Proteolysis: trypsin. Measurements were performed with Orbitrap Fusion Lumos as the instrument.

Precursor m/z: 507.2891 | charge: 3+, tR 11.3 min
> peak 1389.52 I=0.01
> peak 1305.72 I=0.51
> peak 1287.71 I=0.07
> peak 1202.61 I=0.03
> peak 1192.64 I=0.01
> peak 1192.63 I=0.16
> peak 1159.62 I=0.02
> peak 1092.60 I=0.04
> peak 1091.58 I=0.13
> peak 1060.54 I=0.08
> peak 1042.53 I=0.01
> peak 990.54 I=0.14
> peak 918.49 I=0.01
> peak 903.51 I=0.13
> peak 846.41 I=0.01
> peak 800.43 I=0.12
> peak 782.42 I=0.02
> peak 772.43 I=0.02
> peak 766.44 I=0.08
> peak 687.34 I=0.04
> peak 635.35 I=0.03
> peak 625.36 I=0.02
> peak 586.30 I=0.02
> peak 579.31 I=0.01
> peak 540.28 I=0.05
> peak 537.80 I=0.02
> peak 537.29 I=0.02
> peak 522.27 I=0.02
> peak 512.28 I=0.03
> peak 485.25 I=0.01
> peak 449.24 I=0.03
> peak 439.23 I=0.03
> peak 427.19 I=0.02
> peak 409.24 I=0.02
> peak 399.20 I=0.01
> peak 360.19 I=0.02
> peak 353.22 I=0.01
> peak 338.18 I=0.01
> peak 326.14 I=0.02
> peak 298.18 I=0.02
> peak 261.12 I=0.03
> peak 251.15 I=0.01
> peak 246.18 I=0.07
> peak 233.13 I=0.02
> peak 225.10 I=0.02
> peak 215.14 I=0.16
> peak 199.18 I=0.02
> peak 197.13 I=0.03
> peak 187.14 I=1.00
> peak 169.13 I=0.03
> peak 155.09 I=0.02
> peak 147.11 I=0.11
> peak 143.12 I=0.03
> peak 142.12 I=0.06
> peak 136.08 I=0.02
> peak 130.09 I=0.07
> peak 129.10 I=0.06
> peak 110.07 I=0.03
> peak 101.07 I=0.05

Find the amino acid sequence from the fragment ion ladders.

Neutral precursor mass: 1518.845 Da, from m/z 507.2891 at charge 3+.

y series, read from the C-terminus, beginning at water plus a proton (19.018):
y1 147.11: +128.09 = K
y2 246.18: +99.07 = V
y3 409.24: +163.06 = Y
y? 766.44: +357.20 = a gap that this step does not resolve
y? 903.51: +137.07 = H
y? 990.54: +87.03 = S
y? 1091.58: +101.04 = T
y? 1192.63: +101.05 = T
y? 1305.72: +113.09 = L/I
The gap from the last y ion to the whole peptide (MH+) is 214.13, which corresponds to a gap (could be L/I + T, in either order)

Partial sequence: [gap 214.13]LTTSH[gap 357.20]YVK. L is written for L/I.

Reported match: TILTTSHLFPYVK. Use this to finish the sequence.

Gap 214.13 -> TI (214.132)
Gap 357.20 -> LFP (357.205)
The whole peptide comes to 1518.845 Da, against 1518.845 measured.

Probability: 99%
Peak identities:
- a2, 187.14
- y11, 1305.72
- b2, 215.14
- y10, 1192.63
- y8, 990.54
- y9, 1091.58
- y7, 903.51
- y1, 147.11
- y6, 766.44
- y11-H2O, 1287.71
- y2, 246.18
- y1-NH3, 130.09
- y1-H2O, 129.10
- internal-PY, 261.12
- imm. H, 110.07
- b2-H2O, 197.13
- internal-TSHL, 439.23
- internal-TSH, 326.14
- internal-PYV, 360.19
- internal-TTSH, 427.19
- y3, 409.24
- internal-SH, 225.10
- imm. Y, 136.08
- y9-H2O²⁺, 537.29
- internal-PY-CO, 233.13
- internal-SHLF, 485.25
- internal-SHL, 338.18
- internal-HL, 251.15